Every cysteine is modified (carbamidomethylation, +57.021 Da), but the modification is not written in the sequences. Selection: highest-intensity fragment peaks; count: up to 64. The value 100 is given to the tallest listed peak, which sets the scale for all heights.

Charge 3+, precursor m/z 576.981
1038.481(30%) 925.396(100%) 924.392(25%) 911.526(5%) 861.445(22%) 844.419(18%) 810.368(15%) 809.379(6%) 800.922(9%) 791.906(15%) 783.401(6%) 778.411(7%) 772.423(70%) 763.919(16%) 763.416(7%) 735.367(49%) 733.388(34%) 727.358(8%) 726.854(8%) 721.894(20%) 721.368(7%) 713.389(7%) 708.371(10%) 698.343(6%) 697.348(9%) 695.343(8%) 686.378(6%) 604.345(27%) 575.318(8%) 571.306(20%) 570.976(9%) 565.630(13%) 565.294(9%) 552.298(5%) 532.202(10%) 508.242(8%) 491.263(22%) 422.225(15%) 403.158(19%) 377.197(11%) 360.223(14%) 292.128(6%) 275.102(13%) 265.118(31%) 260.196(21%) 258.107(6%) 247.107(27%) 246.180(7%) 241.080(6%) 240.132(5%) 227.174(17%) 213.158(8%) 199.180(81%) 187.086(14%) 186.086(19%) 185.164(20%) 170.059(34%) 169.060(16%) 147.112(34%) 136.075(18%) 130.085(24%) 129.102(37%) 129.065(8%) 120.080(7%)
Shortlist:
1. GQTALRDEAERLELK | 0.90
Calculated monoisotopic mass: 1727.9166 Da | Bond coverage: 5 of 14 | Protein: Eukaryotic translation initiation factor 5 (C37C3.2, Q22918)
Identified fragments:
- y1, 147.112
- y2, 260.196
- y11 2+, 686.378
- y12 2+, 721.894
- y13 2+, 772.423
- b2, 186.086
- b13 2+, 735.367
- b14 2+, 791.906
- y1-H2O, 129.102
- y1-NH3, 130.085
- y12-NH3 2+, 713.389
- y13-H2O 2+, 763.416
- b2-NH3, 169.060
- b13-NH3 2+, 726.854
- b14-NH3 2+, 783.401
- p-H2O 3+, 570.976
- p-NH3 3+, 571.306
- b13-NH3 2+ isotope, 727.358

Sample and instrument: The sample is from Caenorhabditis elegans. Experimental condition: material: embryos; treatment: heat stress (26 °C); extract: GFP-Trap immunoprecipitation. Protein digestion was performed with trypsin. Fragmentation by HCD; spectra measured on Orbitrap Exploris 480.